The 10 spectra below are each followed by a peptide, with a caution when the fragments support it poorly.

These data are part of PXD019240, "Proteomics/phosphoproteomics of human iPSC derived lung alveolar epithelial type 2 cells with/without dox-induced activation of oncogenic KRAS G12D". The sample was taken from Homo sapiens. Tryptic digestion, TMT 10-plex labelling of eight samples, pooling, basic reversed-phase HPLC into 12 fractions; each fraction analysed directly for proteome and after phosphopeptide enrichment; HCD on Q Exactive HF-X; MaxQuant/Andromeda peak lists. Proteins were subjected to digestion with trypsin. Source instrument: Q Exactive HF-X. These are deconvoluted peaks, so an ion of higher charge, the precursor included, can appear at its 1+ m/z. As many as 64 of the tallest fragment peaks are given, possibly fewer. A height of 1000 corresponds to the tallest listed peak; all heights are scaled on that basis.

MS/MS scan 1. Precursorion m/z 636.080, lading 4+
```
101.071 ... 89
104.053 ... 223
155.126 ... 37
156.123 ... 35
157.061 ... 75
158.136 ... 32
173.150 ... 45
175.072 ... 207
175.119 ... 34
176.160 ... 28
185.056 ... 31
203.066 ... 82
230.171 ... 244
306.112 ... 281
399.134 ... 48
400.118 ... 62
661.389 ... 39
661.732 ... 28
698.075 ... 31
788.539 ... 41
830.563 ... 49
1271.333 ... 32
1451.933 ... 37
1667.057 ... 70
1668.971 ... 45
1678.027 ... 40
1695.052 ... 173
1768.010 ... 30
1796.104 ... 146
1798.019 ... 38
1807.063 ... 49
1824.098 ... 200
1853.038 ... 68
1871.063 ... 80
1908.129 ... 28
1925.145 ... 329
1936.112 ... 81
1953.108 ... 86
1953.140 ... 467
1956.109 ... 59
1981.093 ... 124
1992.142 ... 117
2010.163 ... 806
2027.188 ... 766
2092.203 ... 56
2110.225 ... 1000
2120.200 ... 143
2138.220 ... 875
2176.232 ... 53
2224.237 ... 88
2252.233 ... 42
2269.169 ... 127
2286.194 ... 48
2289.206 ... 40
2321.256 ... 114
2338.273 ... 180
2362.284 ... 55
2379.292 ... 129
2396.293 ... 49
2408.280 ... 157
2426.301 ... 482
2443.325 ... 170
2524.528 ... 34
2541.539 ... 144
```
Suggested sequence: (+229.16)-SK(+229.16)RPPK(+229.16)SPEEEGQMS(+79.97)S 0.75; else (+229.16)-SK(+229.16)RPPK(+229.16)SPEEEGQMSS(+79.97) 0.15; else (+229.16)-SK(+229.16)RPPK(+229.16)S(+79.97)PEEEGQMSS 0.05
Annotation, taking the likeliest candidate: 101.07 is imm(Q), 104.05 is imm(M), 175.07 is y2-H3PO4, 230.17 is tag ion, 306.11 is y3-H3PO4, 830.56 is b3, 1451.93 is b7-NH3, 1667.06 is a9, 1678.03 is b9-NH3, 1695.05 is b9, 1796.10 is a10, 1807.06 is b10-NH3, 1824.10 is b10, 1925.15 is a11, 1936.11 is b11-NH3, 1953.14 is b11, 1992.14 is b12-H2O, 2010.16 is b12, 2110.23 is a13, 2120.20 is b13-H2O, 2138.22 is b13, 2252.23 is b14-NH3, 2338.27 is b15-H3PO4

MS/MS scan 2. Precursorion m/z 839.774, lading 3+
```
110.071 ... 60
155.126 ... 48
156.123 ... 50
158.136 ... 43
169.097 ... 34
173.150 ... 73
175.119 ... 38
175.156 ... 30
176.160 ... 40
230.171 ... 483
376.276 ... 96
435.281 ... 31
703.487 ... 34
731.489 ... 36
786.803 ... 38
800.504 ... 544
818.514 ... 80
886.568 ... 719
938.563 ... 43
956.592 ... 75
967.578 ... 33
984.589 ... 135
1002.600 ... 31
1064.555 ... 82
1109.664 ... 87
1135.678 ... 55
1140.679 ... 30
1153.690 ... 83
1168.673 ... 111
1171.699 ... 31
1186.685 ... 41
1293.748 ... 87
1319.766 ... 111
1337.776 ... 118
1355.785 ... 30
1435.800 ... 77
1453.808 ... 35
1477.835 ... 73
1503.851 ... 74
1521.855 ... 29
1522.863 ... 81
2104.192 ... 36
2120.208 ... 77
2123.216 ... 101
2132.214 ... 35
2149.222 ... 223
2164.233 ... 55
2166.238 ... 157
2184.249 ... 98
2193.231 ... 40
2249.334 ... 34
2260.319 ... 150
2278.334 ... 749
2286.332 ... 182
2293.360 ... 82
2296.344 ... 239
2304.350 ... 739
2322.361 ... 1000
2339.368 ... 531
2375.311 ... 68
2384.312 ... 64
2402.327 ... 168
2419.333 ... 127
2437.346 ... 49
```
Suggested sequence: (+229.16)-SGK(+229.16)S(+79.97)PSPSPTS(+79.97)PGSLRK(+229.16) 0.35; else (+229.16)-SGK(+229.16)SPS(+79.97)PSPTS(+79.97)PGSLRK(+229.16) 0.25; else (+229.16)-SGK(+229.16)S(+79.97)PSPS(+79.97)PTSPGSLRK(+229.16) 0.05; else (+229.16)-SGK(+229.16)S(+79.97)PSPSPT(+79.97)SPGSLRK(+229.16) 0.05
Annotation, taking the likeliest candidate: 230.17 is tag ion, 376.28 is y1, 435.28 is y6-NH3 2+, 703.49 is a3, 731.49 is b3, 800.50 is b4-H3PO4, 886.57 is y6, 984.59 is b6-H3PO4, 1064.56 is b6-H2O, 1153.69 is y9-H3PO4, 1168.67 is b8-H3PO4, 1337.78 is y11-H3PO4, 1521.86 is y13-H3PO4

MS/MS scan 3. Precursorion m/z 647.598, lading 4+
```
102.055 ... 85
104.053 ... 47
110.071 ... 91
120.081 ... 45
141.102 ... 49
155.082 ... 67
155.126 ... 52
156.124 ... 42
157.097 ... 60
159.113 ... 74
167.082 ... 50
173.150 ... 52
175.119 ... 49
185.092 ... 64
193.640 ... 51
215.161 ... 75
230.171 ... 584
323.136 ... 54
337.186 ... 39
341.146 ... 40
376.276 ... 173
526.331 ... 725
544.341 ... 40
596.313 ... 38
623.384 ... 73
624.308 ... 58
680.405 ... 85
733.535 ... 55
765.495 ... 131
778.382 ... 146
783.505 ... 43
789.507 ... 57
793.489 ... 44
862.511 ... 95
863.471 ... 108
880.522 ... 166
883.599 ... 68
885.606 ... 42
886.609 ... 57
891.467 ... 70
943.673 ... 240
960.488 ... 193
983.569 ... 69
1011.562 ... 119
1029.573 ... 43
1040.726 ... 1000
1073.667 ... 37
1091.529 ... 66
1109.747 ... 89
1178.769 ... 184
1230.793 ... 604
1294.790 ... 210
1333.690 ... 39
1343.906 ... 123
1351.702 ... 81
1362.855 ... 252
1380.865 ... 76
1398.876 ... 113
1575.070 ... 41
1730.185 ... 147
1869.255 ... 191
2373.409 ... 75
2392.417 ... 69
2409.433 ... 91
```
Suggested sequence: (+229.16)-RAS(+79.97)PGLSMPSSS(+79.97)PPIK(+229.16)K(+229.16) 0.85; else (+229.16)-RAS(+79.97)PGLSMPS(+79.97)SSPPIK(+229.16)K(+229.16) 0.05; else (+229.16)-RAS(+79.97)PGLSMPSS(+79.97)SPPIK(+229.16)K(+229.16) 0.05
Modifications: a TMT 6/10/11-plex tag on the N-terminus, phosphorylation on S3, phosphorylation on S12, a TMT 6/10/11-plex tag on K16 and a TMT 6/10/11-plex tag on K17
Calculated mass: 2586.3614 Da
Annotation, taking the likeliest candidate: 104.05 is imm(M), 155.08 is internal PG, 157.10 is internal PS-CO, 167.08 is internal PS-H2O, 185.09 is internal PS, 193.64 is b1 2+, 230.17 is tag ion, 376.28 is y1, 526.33 is b3-H3PO4, 596.31 is a3, 623.38 is b4-H3PO4, 624.31 is b3, 680.41 is b5-H3PO4, 733.54 is y2, 778.38 is b5, 793.49 is b6-H3PO4, 863.47 is a6, 880.52 is b7-H3PO4, 891.47 is b6, 943.67 is y4, 960.49 is b7-H2O, 1011.56 is b8-H3PO4, 1040.73 is y5, 1091.53 is b8-H2O, 1109.75 is y6-H3PO4, 1380.87 is y9-H3PO4

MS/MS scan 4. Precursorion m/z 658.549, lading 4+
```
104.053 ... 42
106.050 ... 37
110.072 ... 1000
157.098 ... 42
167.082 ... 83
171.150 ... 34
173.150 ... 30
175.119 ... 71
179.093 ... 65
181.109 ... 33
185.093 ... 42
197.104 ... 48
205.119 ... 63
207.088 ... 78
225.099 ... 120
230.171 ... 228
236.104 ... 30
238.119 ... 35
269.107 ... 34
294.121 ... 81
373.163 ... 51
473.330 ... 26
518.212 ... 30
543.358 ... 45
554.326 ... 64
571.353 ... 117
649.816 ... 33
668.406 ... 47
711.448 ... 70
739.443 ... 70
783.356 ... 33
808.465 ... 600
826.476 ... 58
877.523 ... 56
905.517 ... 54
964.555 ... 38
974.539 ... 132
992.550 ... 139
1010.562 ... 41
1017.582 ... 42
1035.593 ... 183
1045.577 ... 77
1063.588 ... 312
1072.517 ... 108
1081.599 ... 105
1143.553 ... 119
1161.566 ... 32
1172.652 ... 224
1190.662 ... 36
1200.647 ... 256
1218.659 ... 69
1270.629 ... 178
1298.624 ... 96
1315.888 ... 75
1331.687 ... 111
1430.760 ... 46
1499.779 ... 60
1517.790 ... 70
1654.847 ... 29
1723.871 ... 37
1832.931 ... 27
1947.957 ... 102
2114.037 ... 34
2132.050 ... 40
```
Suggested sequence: (+229.16)-RGQPAS(+79.97)PSAHMVSHSHS(+79.97)PSVVS 0.40; else (+229.16)-RGQPASPS(+79.97)AHMVSHSHS(+79.97)PSVVS 0.20; else (+229.16)-RGQPAS(+79.97)PSAHMVSHS(+79.97)HSPSVVS 0.15; else (+229.16)-RGQPAS(+79.97)PSAHMVSHSHSPS(+79.97)VVS 0.10
Annotation, taking the likeliest candidate: 104.05 is imm(M), 106.05 is y1, 110.07 is imm(H), 157.10 is internal PS-CO, 167.08 is internal PS-H2O, 185.09 is internal PS, 197.10 is internal SH-CO, 205.12 is y2, 207.09 is internal SH-H2O, 225.10 is internal SH, 230.17 is tag ion, 269.11 is internal HM, 543.36 is a3, 554.33 is b3-NH3, 571.35 is b3, 649.82 is b10 2+, 668.41 is b4, 711.45 is a5, 739.44 is b5, 808.47 is b6-H3PO4, 905.52 is b7-H3PO4, 992.55 is b8-H3PO4, 1063.59 is b9-H3PO4, 1072.52 is b8-H2O, 1143.55 is b9-H2O, 1161.57 is b9, 1200.65 is b10-H3PO4, 1270.63 is a10, 1298.62 is b10, 1331.69 is b11-H3PO4, 1430.76 is b12-H3PO4, 1517.79 is b13-H3PO4, 1654.85 is b14-H3PO4

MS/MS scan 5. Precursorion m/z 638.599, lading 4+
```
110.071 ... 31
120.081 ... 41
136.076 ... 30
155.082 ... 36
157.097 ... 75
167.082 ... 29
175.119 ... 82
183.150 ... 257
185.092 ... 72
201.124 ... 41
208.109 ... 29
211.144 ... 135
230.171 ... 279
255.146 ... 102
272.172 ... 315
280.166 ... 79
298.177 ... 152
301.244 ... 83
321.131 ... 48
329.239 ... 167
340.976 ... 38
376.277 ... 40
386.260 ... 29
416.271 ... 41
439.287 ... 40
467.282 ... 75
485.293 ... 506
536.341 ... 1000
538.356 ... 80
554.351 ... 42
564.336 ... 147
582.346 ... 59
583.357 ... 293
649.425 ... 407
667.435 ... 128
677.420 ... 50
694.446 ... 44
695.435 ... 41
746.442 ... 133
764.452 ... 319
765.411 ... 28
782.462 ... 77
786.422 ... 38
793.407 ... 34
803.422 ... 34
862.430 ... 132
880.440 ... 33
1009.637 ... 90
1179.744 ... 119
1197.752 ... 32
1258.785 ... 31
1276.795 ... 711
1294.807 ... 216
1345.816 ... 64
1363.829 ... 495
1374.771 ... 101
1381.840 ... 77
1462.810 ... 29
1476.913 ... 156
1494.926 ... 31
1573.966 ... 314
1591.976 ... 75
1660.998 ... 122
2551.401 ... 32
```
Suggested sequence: (+229.16)-VSS(+79.97)PLSPLSPGIK(+229.16)S(+79.97)PTIPR 0.95
Modifications: a TMT 6/10/11-plex tag on the N-terminus, phosphorylation on S3, a TMT 6/10/11-plex tag on K13 and phosphorylation on S14
Calculated mass: 2550.3629 Da
Annotation: 155.08 is internal PG, 157.10 is internal SP-CO, 167.08 is internal SP-H2O, 175.12 is y1, 183.15 is internal PL-CO, 185.09 is internal SP, 201.12 is internal LS, 211.14 is internal PL, 230.17 is tag ion, 255.15 is y2-NH3, 272.17 is y2, 280.17 is internal PLS-H2O, 298.18 is internal PLS, 301.24 is a1, 329.24 is b1, 416.27 is b2, 485.29 is b3-H3PO4, 582.35 is b4-H3PO4, 583.36 is y5, 695.44 is b5-H3PO4, 765.41 is a5, 782.46 is b6-H3PO4, 793.41 is b5, 862.43 is b6-H2O, 880.44 is b6, 1009.64 is y7-H3PO4, 1179.74 is y9-H3PO4, 1276.80 is y10-H3PO4, 1363.83 is y11-H3PO4, 1374.77 is y10, 1476.91 is y12-H3PO4, 1573.97 is y13-H3PO4, 1661.00 is y14-H3PO4

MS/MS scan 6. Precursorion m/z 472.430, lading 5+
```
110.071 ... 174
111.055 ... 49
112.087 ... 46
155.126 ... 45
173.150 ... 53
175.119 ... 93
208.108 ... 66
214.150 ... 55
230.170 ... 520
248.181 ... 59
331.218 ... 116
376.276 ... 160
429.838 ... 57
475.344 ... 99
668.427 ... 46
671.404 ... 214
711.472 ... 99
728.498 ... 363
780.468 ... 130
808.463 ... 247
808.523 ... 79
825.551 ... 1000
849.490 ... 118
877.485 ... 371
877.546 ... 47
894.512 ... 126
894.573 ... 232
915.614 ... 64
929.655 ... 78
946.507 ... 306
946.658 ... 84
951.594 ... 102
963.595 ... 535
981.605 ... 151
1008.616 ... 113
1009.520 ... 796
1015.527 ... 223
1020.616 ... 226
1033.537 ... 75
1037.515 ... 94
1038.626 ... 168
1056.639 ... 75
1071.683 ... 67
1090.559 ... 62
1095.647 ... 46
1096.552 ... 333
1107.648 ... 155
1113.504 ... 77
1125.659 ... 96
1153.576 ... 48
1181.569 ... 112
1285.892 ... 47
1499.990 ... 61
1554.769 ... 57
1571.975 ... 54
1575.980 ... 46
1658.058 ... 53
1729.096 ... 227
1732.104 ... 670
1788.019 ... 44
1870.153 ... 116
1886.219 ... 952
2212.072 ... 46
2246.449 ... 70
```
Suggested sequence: (+229.16)-TPSRHS(+79.97)C(+57.02)SGSS(+79.97)PPRVK(+229.16) 0.90; else (+229.16)-TPSRHSC(+57.02)S(+79.97)GSS(+79.97)PPRVK(+229.16) 0.05
Modifications: a TMT 6/10/11-plex tag on the N-terminus, phosphorylation on S6, carbamidomethylation on C7, phosphorylation on S11 and a TMT 6/10/11-plex tag on K16
Calculated mass: 2357.1118 Da
Annotation, taking the likeliest candidate: 110.07 is imm(H), 112.09 is imm(R-NH3), 230.17 is tag ion, 331.22 is b1, 376.28 is y1, 475.34 is y2, 671.40 is b4, 711.47 is y4-NH3, 728.50 is y4, 780.47 is a5, 808.46 is b5, 808.52 is y5-NH3, 825.55 is y5, 877.49 is b6-H3PO4, 894.57 is y6-H3PO4, 981.61 is y7-H3PO4, 1037.52 is b7-H3PO4, 1038.63 is y8-H3PO4, 1125.66 is y9-H3PO4, 1181.57 is b9-H3PO4

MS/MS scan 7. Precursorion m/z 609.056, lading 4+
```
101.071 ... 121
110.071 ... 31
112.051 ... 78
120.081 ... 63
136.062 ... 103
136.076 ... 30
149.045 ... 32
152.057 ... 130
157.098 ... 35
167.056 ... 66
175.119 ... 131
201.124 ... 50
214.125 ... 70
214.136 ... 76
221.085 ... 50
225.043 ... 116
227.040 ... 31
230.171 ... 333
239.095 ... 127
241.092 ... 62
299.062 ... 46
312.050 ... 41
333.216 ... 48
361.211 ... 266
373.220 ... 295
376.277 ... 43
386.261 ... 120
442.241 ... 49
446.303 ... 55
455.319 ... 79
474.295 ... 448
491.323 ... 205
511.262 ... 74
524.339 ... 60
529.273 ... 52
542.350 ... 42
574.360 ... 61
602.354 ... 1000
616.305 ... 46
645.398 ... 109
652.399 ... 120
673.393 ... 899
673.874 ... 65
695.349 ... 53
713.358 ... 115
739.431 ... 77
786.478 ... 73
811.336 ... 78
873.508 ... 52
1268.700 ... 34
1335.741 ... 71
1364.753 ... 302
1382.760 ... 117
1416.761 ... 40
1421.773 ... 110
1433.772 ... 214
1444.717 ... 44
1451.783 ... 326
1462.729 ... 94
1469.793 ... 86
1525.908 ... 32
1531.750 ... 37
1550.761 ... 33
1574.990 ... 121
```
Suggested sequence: (+229.16)-MLQAISPK(+229.16)QS(+79.97)PSSS(+79.97)PTR 0.90
Modifications: a TMT 6/10/11-plex tag on the N-terminus, a TMT 6/10/11-plex tag on K8, phosphorylation on S10 and phosphorylation on S14
Calculated mass: 2432.1942 Da
Annotation: 101.07 is imm(Q), 175.12 is y1, 201.12 is internal IS, 230.17 is tag ion, 333.22 is a1, 361.21 is b1, 373.22 is y3, 442.24 is y4-H3PO4, 446.30 is a2, 455.32 is internal PK(+229.16), 474.30 is b2, 524.34 is internal SPK(+229.16)-H2O, 529.27 is y5-H3PO4, 542.35 is internal SPK(+229.16), 574.36 is a3, 602.35 is b3, 616.31 is y6-H3PO4, 645.40 is a4, 673.39 is b4, 713.36 is y7-H3PO4, 786.48 is b5, 811.34 is y7, 873.51 is b6, 1462.73 is y11-H3PO4

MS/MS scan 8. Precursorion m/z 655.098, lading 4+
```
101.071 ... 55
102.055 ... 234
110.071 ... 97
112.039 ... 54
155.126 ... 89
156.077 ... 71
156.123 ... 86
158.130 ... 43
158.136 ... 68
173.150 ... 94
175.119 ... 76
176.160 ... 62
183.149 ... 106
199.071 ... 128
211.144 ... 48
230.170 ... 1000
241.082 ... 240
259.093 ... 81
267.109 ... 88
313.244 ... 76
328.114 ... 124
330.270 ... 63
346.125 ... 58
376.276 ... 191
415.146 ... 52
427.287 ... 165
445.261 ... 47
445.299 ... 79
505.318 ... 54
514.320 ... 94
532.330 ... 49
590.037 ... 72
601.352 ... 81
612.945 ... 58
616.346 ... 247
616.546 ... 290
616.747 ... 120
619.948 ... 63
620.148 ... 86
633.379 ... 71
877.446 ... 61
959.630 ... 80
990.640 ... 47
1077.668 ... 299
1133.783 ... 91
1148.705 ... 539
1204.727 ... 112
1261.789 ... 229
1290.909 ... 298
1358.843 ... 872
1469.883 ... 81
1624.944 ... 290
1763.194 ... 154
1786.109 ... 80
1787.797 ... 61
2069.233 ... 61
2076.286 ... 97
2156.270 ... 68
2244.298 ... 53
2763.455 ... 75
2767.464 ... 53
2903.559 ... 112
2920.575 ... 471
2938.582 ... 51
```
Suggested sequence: (+42.01)-SESSSK(+229.16)S(+79.97)SQPLASK(+229.16)QEK(+229.16) 0.50; else (+42.01)-SESSSK(+229.16)SS(+79.97)QPLASK(+229.16)QEK(+229.16) 0.45
Annotation, taking the likeliest candidate: 101.07 is imm(Q), 102.06 is a1, 230.17 is tag ion, 241.08 is b2-H2O, 259.09 is b2, 328.11 is b3-H2O, 346.13 is b3, 376.28 is y1, 415.15 is b4-H2O, 505.32 is y2, 514.32 is internal SSK(+229.16)-H2O, 532.33 is internal SSK(+229.16), 616.35 is y3-NH3, 633.38 is y3, 877.45 is b6, 990.64 is y4, 1077.67 is y5, 1148.71 is y6, 1261.79 is y7, 1358.84 is y8, 1469.88 is y9-NH3

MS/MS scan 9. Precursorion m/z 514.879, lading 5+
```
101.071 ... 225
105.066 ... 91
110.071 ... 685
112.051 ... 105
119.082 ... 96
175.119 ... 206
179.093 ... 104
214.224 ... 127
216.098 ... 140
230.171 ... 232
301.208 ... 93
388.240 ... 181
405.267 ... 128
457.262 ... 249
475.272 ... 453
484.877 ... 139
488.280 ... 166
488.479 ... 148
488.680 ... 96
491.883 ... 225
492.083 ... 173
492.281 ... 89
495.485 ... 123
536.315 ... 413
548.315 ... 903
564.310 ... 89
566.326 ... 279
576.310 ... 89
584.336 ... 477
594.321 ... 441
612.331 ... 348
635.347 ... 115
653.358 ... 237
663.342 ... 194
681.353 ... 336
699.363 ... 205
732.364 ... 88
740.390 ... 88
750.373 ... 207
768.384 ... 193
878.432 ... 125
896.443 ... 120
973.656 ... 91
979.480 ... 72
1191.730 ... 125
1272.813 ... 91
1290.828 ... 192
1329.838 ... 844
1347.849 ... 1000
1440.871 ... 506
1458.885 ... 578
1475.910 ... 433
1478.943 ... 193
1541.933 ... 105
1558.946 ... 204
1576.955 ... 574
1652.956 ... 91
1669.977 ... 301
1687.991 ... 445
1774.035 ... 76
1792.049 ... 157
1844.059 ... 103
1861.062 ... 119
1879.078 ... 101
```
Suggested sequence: (+229.16)-ASSHSS(+79.97)QTQGGGSVTK(+229.16)K(+229.16)R 0.80; else (+229.16)-ASSHSSQT(+79.97)QGGGSVTK(+229.16)K(+229.16)R 0.15
Annotation, taking the likeliest candidate: 101.07 is imm(Q), 110.07 is imm(H), 175.12 is y1, 230.17 is tag ion, 301.21 is b1, 388.24 is b2, 457.26 is b3-H2O, 475.27 is b3, 584.34 is a4, 594.32 is b4-H2O, 612.33 is b4, 681.35 is b5-H2O, 699.36 is b5, 768.38 is b6-H3PO4, 896.44 is b7-H3PO4, 973.66 is y4-NH3, 1272.81 is y8-H2O, 1290.83 is y8, 1329.84 is y9-H2O, 1347.85 is y9, 1458.89 is y10-NH3, 1475.91 is y10, 1558.95 is y11-H2O, 1576.96 is y11, 1687.99 is y12-NH3, 1774.04 is y13-H3PO4, 1861.06 is y14-H3PO4

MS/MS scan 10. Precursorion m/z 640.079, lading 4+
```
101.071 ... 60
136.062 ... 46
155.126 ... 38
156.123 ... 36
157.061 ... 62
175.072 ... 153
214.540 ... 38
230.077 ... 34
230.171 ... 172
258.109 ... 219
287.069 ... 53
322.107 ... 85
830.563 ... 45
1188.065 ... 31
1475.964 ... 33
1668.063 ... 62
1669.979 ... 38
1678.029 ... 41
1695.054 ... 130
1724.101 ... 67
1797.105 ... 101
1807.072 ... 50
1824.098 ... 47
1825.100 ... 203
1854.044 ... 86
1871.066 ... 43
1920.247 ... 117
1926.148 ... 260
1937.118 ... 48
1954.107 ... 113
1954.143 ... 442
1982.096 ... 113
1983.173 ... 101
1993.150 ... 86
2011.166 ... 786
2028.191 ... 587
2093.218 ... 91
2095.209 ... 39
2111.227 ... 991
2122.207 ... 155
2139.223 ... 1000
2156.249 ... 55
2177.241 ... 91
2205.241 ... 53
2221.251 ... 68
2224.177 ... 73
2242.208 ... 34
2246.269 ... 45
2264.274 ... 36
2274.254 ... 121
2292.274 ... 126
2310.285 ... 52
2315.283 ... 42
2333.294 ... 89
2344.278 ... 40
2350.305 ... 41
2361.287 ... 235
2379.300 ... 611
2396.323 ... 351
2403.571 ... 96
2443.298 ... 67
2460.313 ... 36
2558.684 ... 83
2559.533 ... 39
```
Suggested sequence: (+229.16)-SK(+229.16)RPPK(+229.16)SPEEEGQM(+15.99)S(+79.97)S 0.70; else (+229.16)-SK(+229.16)RPPK(+229.16)SPEEEGQM(+15.99)SS(+79.97) 0.15; else (+229.16)-SK(+229.16)RPPK(+229.16)S(+79.97)PEEEGQM(+15.99)SS 0.05
Annotation, taking the likeliest candidate: 101.07 is imm(Q), 175.07 is y2-H3PO4, 230.17 is tag ion, 322.11 is y3-H3PO4, 830.56 is b3, 1678.03 is b9-NH3, 1695.05 is b9, 1807.07 is b10-NH3, 1824.10 is b10, 1993.15 is b12-NH3, 2221.25 is b14-CH4SO